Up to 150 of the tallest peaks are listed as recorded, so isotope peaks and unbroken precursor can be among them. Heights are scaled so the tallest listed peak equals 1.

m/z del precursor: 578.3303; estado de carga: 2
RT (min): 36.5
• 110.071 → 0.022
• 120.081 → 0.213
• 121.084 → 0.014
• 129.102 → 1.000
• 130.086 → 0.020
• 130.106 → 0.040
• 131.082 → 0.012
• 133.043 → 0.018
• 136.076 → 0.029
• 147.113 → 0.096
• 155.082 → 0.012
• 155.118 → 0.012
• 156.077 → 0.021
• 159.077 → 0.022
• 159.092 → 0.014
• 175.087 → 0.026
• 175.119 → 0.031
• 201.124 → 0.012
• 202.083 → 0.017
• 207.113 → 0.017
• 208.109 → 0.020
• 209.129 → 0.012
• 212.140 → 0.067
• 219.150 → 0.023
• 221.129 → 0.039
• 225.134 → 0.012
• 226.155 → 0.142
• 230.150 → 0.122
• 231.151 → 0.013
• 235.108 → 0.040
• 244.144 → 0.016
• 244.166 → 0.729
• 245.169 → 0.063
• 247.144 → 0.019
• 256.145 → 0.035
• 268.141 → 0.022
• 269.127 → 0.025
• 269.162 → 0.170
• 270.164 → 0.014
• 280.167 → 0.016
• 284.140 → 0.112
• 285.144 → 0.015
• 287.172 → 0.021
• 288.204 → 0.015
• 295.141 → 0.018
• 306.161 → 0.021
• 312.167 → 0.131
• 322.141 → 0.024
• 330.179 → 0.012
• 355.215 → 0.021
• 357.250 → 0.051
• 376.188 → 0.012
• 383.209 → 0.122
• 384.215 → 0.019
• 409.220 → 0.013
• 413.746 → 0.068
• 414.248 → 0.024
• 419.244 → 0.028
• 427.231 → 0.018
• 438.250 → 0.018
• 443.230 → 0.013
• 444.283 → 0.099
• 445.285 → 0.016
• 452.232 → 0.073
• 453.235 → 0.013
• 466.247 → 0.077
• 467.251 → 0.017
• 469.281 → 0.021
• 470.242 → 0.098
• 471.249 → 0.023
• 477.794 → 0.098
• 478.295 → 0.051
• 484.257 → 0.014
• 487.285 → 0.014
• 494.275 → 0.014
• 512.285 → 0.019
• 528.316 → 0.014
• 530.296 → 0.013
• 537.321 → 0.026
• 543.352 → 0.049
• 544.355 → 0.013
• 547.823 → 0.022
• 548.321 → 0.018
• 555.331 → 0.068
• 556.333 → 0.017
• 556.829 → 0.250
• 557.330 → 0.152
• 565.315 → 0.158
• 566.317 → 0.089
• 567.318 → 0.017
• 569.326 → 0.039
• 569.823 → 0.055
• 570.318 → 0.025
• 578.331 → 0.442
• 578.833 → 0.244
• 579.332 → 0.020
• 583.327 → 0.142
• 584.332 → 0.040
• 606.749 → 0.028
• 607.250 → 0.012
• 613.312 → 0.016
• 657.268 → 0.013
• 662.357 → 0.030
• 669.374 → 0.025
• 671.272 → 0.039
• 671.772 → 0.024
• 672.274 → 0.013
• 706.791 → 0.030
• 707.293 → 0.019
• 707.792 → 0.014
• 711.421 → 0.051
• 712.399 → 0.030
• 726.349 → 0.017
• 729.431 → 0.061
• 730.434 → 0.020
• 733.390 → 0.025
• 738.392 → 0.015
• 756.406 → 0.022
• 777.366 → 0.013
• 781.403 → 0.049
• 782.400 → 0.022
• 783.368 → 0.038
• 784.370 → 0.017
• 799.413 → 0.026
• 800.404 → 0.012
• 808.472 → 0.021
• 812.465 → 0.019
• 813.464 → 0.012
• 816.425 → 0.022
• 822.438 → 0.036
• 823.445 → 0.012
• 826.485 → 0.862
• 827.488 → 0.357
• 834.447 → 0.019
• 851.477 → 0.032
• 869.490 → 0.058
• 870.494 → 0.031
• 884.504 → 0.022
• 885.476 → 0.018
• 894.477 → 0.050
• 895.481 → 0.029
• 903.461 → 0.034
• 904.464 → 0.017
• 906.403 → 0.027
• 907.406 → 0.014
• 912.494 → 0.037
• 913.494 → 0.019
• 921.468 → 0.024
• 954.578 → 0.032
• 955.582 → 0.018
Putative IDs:
#1 (carb)-GTKPWVSLPK - 0.90
Chemical formula: C54H86N14O14; Theoretical neutral mass: 1154.6448 Da; Mass error: +1.1 ppm; Intensity explained: 63%; Bond coverage: 9 of 9; Observed mass: 1154.646 Da; Stretches of unproven order: none
Peak assignments: y1-H2O at 129.102, y7 at 826.485, y2 at 244.166, prec^2 at 578.331, y7 iso1 at 827.488, prec^2 iso1 at 578.833, internal PWVSL at 583.327, y2-H2O at 226.155, b3-H2O at 312.167, internal PWV at 383.209, y4 at 444.283, y8^2 at 477.794, internal PWVS at 470.242, y1 at 147.113, y7^2 at 413.746, y2 iso1 at 245.169, y6 at 729.431, prec-NH3^2 at 569.823, y8^2 iso1 at 478.295, y6-H2O at 711.421, y3 at 357.250, b8-H2O at 894.477, y5 at 543.352, b7-H2O at 781.403, y1-H2O iso1 at 130.106, internal PWVSL iso1 at 584.332, prec-H2O^2 at 569.326, b8 at 912.494, y8 at 954.578, y6-NH3 at 712.399, b8-H2O iso1 at 895.481, b7 at 799.413, y7^2 iso1 at 414.248, internal PWVS iso1 at 471.249, a8 at 884.504, b7-H2O iso1 at 782.400, y7-H2O at 808.472, y8-NH3^2 at 469.281, y6 iso1 at 730.434, prec^2 iso2 at 579.332, y1-NH3 at 130.086, internal PWV iso1 at 384.215, b8 iso1 at 913.494, b4 at 427.231, y8 iso1 at 955.582, b2 at 202.083, b5 at 613.312, y4 iso1 at 445.285, y9^2 at 528.316, immonium W at 159.092, y5 iso1 at 544.355, b4-H2O at 409.220, b3 at 330.179

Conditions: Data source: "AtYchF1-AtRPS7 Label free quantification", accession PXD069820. The sample was sourced from Arabidopsis thaliana. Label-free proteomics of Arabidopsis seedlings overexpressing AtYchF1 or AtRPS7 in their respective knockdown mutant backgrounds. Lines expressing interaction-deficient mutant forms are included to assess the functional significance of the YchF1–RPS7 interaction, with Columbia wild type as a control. Peptides were generated by digestion with trypsin. The peptide ions were fragmented by HCD; the mass spectrometer was Orbitrap Fusion Lumos.